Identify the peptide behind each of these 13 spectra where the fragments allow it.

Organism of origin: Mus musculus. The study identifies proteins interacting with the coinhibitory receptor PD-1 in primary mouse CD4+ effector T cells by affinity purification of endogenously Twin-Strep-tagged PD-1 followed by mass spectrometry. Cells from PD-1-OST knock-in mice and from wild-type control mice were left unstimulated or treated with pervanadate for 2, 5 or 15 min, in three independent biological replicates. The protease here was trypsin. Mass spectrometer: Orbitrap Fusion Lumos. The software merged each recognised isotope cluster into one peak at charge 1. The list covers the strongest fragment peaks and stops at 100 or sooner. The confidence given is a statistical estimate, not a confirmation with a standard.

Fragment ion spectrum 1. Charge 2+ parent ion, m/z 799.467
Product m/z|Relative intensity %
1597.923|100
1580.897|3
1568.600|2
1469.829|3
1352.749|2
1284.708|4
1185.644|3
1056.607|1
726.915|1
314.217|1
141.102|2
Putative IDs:
1. KK[Carbamidomethyl]VEAQLQELQVK: long shot, 30%
2. [Carbamidomethyl]-KKVEAQLQELQVK: long shot, 5%
Localization is not certain.
Labelled peaks (top candidate):
- b2, 314.217
- y9, 1056.607
- y10, 1185.644
- y11, 1284.708
- b11, 1352.749
- y12, 1469.829
- parent, 1597.923

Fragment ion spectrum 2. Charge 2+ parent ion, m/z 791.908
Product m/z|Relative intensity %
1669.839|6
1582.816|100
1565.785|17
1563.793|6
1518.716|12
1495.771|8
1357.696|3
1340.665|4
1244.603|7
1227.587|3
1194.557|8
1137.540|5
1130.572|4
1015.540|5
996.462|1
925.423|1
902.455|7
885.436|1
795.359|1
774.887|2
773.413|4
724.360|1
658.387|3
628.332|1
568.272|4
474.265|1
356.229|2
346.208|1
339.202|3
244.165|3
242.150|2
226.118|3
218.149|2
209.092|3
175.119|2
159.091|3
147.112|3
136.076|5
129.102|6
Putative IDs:
1. N[Ammonia-loss]KLNDLEDALQQAK: likely, 70%
Labelled peaks:
- y1-H2O, 129.102
- y1, 147.112
- b2-NH3, 209.092
- y2, 218.149
- b2, 226.118
- b3, 339.202
- y3, 346.208
- internal-KLN, 356.229
- y4, 474.265
- b5, 568.272
- y6, 658.387
- y7, 773.413
- y8-NH3, 885.436
- y8, 902.455
- b8, 925.423
- b9, 996.462
- y9, 1015.540
- y10, 1130.572
- y11-NH3, 1227.587
- y11, 1244.603
- y12-NH3, 1340.665
- y12, 1357.696

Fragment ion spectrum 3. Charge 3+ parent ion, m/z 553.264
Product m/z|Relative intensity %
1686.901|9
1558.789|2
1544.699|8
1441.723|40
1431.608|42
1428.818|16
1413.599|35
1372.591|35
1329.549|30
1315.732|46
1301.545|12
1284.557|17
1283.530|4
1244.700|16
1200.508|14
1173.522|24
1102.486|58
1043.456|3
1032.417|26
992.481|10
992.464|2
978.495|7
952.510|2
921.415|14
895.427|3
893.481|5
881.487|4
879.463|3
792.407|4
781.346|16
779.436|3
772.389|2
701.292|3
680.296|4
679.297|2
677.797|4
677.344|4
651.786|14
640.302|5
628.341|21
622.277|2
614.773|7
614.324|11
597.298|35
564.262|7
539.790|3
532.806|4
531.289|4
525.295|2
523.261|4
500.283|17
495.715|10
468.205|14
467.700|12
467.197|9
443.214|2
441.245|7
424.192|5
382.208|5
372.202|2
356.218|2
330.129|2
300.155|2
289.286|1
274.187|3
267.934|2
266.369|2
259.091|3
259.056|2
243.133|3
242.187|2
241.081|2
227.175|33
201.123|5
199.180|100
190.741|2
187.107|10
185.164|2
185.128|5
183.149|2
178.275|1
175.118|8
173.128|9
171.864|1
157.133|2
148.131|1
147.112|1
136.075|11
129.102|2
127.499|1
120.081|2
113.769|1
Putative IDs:
1. IIEEAPAPGINPEVR with an iron(III) ion in place of three protons (+52.911 Da) (unlocalised): very likely, 90%
Labelled peaks:
- y1, 175.118
- a2, 199.180
- b2, 227.175
- y2, 274.187
- b3, 356.218
- internal-PGIN, 382.208
- y8++, 441.245
- y4, 500.283
- y10++, 525.295
- y5-NH3, 597.298
- y5, 614.324
- y12++, 651.786
- y8, 881.487
- y9, 952.510
- y12-H2O, 1284.557
- y13-H2O, 1413.599
- y13, 1431.608
- y14, 1544.699

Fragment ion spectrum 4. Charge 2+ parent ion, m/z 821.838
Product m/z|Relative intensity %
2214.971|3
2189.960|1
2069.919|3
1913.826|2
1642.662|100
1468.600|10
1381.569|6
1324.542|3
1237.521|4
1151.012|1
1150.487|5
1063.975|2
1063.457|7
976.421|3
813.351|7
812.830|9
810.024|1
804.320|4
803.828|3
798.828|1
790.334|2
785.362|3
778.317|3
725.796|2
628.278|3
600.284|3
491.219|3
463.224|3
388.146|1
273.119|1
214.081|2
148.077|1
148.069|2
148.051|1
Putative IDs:
1. SSSGSSSSYGQHGSGS[Formyl]R: likely, 65%
2. SSSGSSSSYGQHGS[Formyl]GSR: long shot, 20%
Localization is not certain.
Labelled peaks (top candidate):
- y2-NH3, 273.119
- b5-H2O, 388.146
- y5, 491.219
- y6, 628.278
- y15-H2O++, 725.796
- y16++, 778.317
- parent-H2O++, 812.830
- y8, 813.351
- y9, 976.421
- y10, 1063.457
- y11, 1150.487
- y12, 1237.521
- y13, 1324.542
- y14, 1381.569
- y15, 1468.600
- parent, 1642.662

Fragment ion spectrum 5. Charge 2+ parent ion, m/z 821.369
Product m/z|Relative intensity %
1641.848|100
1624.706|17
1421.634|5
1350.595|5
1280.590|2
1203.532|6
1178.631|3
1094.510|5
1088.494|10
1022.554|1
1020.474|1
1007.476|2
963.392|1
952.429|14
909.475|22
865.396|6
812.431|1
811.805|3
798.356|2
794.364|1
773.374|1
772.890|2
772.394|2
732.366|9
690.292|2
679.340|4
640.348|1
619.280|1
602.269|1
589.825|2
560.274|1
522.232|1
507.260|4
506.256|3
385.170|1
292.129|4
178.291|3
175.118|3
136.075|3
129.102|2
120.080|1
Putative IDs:
1. GYAFNHSADFET[Formyl]VR: very likely, 85%
Modified residues: formylation on T12
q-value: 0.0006
Order taken from the database: G1-Y2, N5-H6, F10-V13
Labelled peaks:
- imm. F, 120.080
- imm. Y, 136.075
- y1, 175.118
- b3, 292.129
- y10++, 602.269
- y5, 679.340
- b6, 690.292
- y6, 794.364
- y7, 865.396
- y8, 952.429
- b9, 963.392
- y10, 1203.532
- y11, 1350.595
- y12, 1421.634

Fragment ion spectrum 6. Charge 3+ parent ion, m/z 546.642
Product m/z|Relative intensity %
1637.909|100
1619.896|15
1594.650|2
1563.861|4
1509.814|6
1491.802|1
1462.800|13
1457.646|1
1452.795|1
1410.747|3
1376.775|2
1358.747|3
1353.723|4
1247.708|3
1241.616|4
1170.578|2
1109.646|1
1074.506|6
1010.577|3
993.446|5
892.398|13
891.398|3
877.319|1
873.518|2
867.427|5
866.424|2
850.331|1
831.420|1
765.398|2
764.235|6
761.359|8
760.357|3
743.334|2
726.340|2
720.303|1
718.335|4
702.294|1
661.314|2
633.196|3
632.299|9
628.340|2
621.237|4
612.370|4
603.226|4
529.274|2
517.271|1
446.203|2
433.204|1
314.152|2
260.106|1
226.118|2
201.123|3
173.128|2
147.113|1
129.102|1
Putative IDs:
1. [Carbamidomethyl]-KVIQYLAHVASSHK: long shot, 20%
2. K[Carbamidomethyl]VIQYLAHVASSHK: long shot, 10%
Localization is not certain.
Labelled peaks (top candidate):
- y1-H2O, 129.102
- y1, 147.113
- y5, 529.274
- y6, 628.340
- y7, 765.398
- b7, 873.518
- b8, 1010.577
- b9, 1109.646
- y12, 1353.723
- y13, 1452.795
- b13, 1491.802
- parent, 1637.909

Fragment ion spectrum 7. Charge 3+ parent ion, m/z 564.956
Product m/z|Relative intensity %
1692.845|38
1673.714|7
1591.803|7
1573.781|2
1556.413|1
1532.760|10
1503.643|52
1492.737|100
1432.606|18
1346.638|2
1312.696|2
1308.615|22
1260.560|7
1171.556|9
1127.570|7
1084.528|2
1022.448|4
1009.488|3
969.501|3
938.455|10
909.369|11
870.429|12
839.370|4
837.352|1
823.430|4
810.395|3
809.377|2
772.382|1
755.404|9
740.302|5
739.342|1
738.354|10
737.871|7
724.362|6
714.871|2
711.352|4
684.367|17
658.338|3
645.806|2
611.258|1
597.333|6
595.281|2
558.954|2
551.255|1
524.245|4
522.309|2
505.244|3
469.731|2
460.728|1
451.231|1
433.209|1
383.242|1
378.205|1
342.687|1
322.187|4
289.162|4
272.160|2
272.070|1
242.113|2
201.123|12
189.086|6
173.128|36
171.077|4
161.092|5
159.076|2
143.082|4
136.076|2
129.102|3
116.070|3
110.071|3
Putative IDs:
1. TVAIHSDVDASS[Formyl]VHVK: very likely, 85%
Modified residues: formylation on S12
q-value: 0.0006
Order taken from the database: S12-V13, H14-K16
Labelled peaks:
- imm. H, 110.071
- y1-H2O, 129.102
- internal-AS, 159.076
- a2, 173.128
- b2, 201.123
- b3, 272.160
- internal-AIH, 322.187
- y6++, 342.687
- y7++, 378.205
- y3, 383.242
- internal-S[Formyl]VHV, 451.231
- b9-H2O++, 460.728
- b9++, 469.731
- parent-H2O+++, 558.954
- y5, 597.333
- y12-H2O++, 645.806
- y6, 684.367
- y13++, 711.352
- b7, 724.362
- y14-H2O++, 737.871
- y14-NH3++, 738.354
- y7, 755.404
- b8, 823.430
- y8, 870.429
- b9, 938.455
- y9, 969.501
- b10, 1009.488
- y10, 1084.528
- y11, 1171.556
- y12, 1308.615
- y14, 1492.737
- y15-H2O, 1573.781
- y15, 1591.803
- parent, 1692.845

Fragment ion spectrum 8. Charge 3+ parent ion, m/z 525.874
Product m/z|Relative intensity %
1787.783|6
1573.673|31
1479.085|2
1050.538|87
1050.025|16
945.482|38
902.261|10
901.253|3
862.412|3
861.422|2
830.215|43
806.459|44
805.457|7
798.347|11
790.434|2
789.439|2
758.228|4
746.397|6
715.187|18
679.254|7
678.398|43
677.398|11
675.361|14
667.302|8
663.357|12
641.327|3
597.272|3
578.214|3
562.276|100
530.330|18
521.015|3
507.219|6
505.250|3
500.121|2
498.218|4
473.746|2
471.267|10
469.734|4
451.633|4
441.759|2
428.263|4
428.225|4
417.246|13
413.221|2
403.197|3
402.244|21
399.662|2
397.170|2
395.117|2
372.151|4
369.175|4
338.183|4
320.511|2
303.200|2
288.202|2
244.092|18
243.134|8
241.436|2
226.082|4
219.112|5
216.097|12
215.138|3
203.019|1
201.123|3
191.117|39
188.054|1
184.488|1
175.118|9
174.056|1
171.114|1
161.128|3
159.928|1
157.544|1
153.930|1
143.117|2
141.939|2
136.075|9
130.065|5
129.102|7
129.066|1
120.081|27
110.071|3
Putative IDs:
1. AFDNDVDALC[Carbamidomethyl]NLR plus an iron(III) ion in place of three protons (+52.911 Da), site not determined: very likely, 90%
Labelled peaks:
- imm. F, 120.081
- y1, 175.118
- a2, 191.117
- b2, 219.112
- y2, 288.202
- y5++, 338.183
- y3, 402.244
- y4, 562.276
- y5, 675.361
- y11++, 679.254
- b6, 715.187
- y6, 746.397
- b7, 830.215
- y7, 861.422
- b8, 901.253

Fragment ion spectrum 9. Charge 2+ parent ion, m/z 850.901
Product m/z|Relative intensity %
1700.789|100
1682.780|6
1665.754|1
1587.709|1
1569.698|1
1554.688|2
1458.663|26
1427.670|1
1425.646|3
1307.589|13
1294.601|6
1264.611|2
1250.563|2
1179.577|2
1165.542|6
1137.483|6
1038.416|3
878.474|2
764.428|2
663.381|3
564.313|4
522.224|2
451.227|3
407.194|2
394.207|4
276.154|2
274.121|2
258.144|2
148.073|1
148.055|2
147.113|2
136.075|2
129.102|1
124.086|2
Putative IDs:
1. LC[Carbamidomethyl]YVGYNIE[Carbamidomethyl]QEQK: long shot, 20%
2. LC[Carbamidomethyl]YVGYNIEQE[Carbamidomethyl]QK: long shot, 20%
Localization is not certain.
Labelled peaks (top candidate):
- y1-H2O, 129.102
- imm. Y, 136.075
- y1, 147.113
- y2-NH3, 258.144
- b2, 274.121
- y9, 1165.542
- y10, 1264.611
- y11, 1427.670
- b12, 1554.688
- y12-H2O, 1569.698
- y12, 1587.709
- parent, 1700.789

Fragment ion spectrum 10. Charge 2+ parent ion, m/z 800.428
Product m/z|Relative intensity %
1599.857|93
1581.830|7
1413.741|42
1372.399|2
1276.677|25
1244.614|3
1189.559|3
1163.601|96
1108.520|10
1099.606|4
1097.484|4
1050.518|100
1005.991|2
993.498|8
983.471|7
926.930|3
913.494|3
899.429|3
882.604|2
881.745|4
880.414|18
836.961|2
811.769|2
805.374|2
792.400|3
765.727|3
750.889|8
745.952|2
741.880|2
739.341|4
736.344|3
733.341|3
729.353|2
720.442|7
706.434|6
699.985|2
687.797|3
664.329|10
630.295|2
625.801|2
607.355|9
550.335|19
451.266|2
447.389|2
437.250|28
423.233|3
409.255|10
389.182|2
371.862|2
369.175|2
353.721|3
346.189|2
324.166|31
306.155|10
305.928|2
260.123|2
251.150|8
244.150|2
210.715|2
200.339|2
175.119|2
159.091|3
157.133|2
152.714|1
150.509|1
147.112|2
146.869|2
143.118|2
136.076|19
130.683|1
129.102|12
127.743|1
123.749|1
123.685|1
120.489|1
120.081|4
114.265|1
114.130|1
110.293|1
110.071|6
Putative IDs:
1. VSHLLGINVT[Formyl]DFTR: likely, 80%
Labelled peaks:
- imm. H, 110.071
- imm. F, 120.081
- y1, 175.119
- internal-HL, 251.150
- b3-H2O, 306.155
- b3, 324.166
- a4, 409.255
- y3, 423.233
- b4, 437.250
- internal-SHLL, 451.266
- b5, 550.335
- b6, 607.355
- b7, 720.442
- y13-H2O++, 741.880
- y13++, 750.889
- y7, 880.414
- y8, 993.498
- y9, 1050.518
- y10, 1163.601
- y11, 1276.677
- y12, 1413.741

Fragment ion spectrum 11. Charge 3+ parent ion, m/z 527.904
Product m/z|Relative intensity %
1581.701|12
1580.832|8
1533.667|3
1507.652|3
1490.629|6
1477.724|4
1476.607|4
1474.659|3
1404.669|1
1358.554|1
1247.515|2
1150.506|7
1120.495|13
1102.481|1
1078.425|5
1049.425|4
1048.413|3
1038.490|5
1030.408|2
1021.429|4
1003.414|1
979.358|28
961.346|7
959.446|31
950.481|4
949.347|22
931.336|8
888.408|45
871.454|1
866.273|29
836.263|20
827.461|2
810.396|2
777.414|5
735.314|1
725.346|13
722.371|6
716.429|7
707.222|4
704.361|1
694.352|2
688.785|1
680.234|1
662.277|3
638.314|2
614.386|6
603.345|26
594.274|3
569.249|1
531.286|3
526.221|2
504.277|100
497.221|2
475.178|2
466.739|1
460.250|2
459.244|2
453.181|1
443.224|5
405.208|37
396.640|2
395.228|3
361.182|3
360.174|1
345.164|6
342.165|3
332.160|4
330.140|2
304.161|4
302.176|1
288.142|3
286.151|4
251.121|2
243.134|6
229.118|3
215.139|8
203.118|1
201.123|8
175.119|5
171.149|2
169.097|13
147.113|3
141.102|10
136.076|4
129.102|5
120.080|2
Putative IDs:
1. IEESPGAELVVTER plus an iron(III) ion in place of three protons (+52.911 Da), site not determined: very likely, 90%
Labelled peaks:
- y1, 175.119
- internal-VT, 201.123
- a2, 215.139
- b2, 243.134
- y2-H2O, 286.151
- y5++, 302.176
- y2, 304.161
- y3, 405.208
- y4, 504.277
- y5, 603.345
- y6, 716.429
- y7-H2O, 827.461
- b8, 866.273
- b9-H2O, 961.346
- b9, 979.358
- b10, 1078.425
- parent, 1581.701

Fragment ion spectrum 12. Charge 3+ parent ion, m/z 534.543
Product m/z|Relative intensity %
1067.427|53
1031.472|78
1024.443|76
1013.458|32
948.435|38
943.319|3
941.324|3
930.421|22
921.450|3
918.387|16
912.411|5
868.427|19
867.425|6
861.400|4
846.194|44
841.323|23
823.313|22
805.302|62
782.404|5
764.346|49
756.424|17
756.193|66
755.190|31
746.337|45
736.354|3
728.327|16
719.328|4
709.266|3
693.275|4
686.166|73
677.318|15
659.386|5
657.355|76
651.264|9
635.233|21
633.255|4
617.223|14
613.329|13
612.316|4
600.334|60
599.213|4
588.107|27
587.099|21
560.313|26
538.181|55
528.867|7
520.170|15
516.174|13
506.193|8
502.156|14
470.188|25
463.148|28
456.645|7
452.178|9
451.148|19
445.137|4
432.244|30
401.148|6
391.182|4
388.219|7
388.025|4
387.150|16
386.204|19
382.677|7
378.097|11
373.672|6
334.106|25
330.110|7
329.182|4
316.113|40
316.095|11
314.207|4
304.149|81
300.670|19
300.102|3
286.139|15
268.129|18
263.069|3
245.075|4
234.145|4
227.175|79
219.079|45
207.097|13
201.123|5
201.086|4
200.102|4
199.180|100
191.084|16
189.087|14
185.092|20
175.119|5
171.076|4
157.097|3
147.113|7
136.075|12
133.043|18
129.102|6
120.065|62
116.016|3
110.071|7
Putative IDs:
1. M[Oxidation]ADEAVC[Carbamidomethyl]VGPAPTSK, carrying an iron(III) ion in place of three protons (+52.911 Da) at an undetermined site: very likely, 90%
Labelled peaks:
- y1-H2O, 129.102
- imm. C(cam), 133.043
- y1, 147.113
- a2, 191.084
- b2, 219.079
- y2, 234.145
- internal-PTS-H2O, 268.129
- internal-PTS, 286.139
- y6++, 300.670
- b3-H2O, 316.095
- y7++, 329.182
- b3, 334.106
- y4, 432.244
- parent-NH3+++, 528.867
- b5, 587.099
- y6, 600.334
- y7, 657.355
- b6, 686.166
- y8, 756.424
- b7, 846.194

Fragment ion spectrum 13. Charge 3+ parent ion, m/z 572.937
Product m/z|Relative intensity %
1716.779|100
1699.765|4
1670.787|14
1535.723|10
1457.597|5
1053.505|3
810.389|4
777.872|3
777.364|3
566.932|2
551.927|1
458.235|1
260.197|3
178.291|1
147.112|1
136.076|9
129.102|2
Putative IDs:
1. YS[Formyl]QKEDKYEEEIK: long shot, 35%
Labelled peaks:
- y1-H2O, 129.102
- imm. Y, 136.076
- y1, 147.112
- y2, 260.197
- parent-H2O+++, 566.932
- y12++, 777.364
- y12++ isotope, 777.872
- y6, 810.389
- y8, 1053.505
- b11, 1457.597
- y12-H2O, 1535.723
- parent, 1716.779